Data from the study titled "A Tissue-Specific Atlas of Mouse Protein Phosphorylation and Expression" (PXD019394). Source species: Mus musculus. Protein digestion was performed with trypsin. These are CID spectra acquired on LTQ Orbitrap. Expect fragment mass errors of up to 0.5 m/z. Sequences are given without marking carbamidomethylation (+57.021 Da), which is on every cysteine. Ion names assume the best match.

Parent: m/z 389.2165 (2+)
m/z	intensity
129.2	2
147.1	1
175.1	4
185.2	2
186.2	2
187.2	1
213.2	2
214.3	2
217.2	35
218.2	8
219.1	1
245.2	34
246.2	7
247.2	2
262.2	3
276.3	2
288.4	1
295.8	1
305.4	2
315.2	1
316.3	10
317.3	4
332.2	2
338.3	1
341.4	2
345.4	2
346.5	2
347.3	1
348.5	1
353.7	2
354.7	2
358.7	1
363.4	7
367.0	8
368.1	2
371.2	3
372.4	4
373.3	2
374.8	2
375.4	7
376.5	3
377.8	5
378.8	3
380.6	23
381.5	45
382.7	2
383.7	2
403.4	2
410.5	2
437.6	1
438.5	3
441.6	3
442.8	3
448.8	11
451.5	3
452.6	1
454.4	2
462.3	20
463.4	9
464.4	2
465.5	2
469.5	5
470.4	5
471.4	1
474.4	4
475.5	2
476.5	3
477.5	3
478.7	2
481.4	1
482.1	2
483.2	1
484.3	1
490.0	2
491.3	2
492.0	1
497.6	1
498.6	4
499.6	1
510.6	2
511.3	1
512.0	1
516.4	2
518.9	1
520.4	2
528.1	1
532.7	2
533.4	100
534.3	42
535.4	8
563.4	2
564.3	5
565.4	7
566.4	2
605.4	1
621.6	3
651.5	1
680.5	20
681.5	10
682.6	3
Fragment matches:
175.1  y1
262.2  y2
462.3  y4
533.4  y5
680.5  y6
245.2  b2
316.3  b3
403.4  b4
217.2  a2
380.6  prec-H2O²⁺
534.3  y5 M+1
681.5  y6 M+1
Putative peptide: PFASLSR [0.98]
Mods: none
Monoisotopic mass: 776.4181 Da
Cleavages seen: 6 of 6
Taxon: Mus musculus
Order not shown by the fragments: none